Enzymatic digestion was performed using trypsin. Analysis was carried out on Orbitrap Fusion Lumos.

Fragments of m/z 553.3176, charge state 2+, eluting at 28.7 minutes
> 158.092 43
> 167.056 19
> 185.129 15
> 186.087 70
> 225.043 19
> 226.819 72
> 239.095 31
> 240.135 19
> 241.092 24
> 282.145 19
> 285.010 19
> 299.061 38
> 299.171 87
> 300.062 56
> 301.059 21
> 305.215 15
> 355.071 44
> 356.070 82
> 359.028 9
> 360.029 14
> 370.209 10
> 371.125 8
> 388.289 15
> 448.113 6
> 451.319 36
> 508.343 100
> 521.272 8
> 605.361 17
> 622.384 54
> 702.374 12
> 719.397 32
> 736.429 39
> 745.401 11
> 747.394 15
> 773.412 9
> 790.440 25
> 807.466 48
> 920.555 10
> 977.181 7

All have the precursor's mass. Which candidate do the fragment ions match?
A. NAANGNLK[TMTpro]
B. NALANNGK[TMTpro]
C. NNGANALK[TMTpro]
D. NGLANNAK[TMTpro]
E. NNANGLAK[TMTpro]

The answer is NALANNGK[TMTpro], option B.

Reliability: almost certain, 99%
Explained peaks: y1 451.319; y2 508.343; y3 622.384; y4 736.429; y5 807.466; y6 920.555; b2 186.087; b3 299.171; b4 370.209; y3-NH3 605.361; y4-NH3 719.397; y5-NH3 790.440; b3-NH3 282.145; a2 158.092; internal AL 185.129; intact tag 305.215